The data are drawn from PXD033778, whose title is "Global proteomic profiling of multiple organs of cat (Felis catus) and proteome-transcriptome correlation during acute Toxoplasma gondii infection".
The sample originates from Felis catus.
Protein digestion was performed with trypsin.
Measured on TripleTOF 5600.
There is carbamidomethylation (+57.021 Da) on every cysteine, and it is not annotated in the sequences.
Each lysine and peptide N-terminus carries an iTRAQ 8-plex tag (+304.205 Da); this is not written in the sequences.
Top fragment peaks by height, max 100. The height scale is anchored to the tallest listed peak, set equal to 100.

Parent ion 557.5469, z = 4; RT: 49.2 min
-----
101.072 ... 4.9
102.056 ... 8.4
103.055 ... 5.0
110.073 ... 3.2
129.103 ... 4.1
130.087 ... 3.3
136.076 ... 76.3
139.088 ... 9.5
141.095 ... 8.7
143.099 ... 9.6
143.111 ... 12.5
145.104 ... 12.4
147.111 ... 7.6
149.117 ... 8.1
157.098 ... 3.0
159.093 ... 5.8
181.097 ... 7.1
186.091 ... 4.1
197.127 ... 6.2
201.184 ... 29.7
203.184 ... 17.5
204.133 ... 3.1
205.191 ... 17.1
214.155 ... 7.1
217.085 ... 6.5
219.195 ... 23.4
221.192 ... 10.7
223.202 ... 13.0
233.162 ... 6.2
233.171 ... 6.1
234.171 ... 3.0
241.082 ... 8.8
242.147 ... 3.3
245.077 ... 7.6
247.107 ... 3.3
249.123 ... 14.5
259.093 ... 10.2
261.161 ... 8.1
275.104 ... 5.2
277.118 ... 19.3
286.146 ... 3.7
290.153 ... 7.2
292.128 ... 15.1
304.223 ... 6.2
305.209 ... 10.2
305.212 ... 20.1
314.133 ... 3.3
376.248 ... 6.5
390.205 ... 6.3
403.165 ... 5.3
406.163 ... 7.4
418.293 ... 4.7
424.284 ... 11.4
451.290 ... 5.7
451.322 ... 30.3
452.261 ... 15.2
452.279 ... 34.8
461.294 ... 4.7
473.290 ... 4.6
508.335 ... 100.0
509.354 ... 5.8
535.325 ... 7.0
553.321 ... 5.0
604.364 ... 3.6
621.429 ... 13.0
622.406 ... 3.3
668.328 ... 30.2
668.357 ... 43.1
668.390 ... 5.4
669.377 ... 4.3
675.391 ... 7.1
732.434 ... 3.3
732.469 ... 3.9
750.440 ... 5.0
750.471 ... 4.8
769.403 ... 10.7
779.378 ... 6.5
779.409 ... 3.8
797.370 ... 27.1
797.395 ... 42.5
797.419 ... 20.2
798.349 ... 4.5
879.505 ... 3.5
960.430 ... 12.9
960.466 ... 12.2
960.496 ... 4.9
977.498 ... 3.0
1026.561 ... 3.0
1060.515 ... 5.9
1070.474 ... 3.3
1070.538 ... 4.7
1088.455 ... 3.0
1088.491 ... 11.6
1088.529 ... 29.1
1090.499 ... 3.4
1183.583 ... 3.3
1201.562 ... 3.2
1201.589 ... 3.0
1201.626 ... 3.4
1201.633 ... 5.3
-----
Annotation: 508.335 is y2+ | 136.076 is imm Y | 668.357 is b3+ | 797.395 is b4+ | 452.279 is b1+ | 451.322 is y1+ | 1088.529 is b6+ | 305.212 is intact tag | 621.429 is y3+ | 960.466 is b5+ | 424.284 is a1+ | 769.403 is a4+ | 102.056 is imm E | 406.163 is internal FEE | 535.325 is b2-H2O+ | 779.378 is b4-H2O+ | 1060.515 is a6+ | 553.321 is b2+ | 750.471 is y4+ | 732.469 is y4-H2O+ | 879.505 is y5+ | 1183.583 is b7-H2O+ | 1026.561 is y6+ | 1201.589 is b7+
Matches:
  FTDEYQLFEELGK | 0.99
Calculated mass: 2226.1670 Da
Matched intensity: 44%
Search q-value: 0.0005
Stretches of unproven order: none